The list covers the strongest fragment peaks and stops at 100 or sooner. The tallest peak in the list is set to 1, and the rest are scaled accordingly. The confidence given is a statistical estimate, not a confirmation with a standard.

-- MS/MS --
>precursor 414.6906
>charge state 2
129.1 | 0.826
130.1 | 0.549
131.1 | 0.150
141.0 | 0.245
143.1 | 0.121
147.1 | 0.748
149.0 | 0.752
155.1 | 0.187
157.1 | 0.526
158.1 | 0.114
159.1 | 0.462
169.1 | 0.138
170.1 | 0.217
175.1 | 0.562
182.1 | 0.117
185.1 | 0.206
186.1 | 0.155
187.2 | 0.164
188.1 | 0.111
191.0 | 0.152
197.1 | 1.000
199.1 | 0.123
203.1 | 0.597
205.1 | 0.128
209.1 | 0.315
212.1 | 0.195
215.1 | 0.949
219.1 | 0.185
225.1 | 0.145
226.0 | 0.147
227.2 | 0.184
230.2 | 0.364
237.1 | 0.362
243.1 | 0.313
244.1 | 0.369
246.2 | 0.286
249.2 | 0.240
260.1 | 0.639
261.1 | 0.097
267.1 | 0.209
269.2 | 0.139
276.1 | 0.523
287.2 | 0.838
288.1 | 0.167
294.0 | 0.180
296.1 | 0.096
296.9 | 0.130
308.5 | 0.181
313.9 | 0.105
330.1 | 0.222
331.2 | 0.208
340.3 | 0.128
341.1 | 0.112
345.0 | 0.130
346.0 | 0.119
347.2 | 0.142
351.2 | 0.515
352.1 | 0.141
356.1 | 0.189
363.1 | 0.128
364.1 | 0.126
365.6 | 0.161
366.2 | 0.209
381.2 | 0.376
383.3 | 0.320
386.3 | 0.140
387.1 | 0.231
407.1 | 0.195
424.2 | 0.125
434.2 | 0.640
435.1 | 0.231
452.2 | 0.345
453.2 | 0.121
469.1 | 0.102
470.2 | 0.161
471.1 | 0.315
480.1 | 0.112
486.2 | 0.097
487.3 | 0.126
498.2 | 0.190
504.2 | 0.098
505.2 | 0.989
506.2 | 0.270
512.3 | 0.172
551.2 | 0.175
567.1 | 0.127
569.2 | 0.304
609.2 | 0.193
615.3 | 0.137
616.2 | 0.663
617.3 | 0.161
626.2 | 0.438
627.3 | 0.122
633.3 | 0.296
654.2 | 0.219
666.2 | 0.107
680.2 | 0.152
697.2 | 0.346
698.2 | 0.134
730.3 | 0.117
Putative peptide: unidentified
Observed mass: 827.367 Da

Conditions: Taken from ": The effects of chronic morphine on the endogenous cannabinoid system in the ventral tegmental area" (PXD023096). This one is from Rattus norvegicus. The sample: strain: Sprague Dawley; material: ventral tegmental area tissue; extract: RIPA lysate, SDS-PAGE in-gel trypsin digest. Data acquired on Orbitrap Fusion Lumos. Fragment m/z values are accurate only to about 0.5.